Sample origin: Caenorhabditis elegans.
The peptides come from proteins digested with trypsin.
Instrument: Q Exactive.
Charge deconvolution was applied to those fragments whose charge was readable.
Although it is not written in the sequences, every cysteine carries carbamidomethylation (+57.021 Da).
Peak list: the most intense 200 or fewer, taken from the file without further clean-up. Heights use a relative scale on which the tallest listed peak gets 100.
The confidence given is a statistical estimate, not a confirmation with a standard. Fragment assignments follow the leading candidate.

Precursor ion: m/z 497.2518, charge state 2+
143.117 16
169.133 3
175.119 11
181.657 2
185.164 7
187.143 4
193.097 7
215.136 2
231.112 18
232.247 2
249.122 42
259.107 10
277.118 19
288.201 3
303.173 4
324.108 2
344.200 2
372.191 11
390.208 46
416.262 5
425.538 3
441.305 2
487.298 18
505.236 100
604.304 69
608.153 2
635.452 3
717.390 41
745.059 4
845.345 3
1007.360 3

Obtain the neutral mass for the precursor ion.
M = (m/z − 1.00728) × 2 = 992.489 Da.

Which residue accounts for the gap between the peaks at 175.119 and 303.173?
Spacing 128.054 -> glutamine (Q), residue mass 128.059.

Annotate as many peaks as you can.
175.12: y1 +R, 303.17: y2 +Q, 505.24: y4 +DS, 717.39: y6 +LV, 277.12: b2 +EF, 390.21: b3 +L, 604.30: b5 +VD, 259.11: b2-18, 372.19: b3-18, 249.12: a2

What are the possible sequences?
1. EFLVDSQR [firm]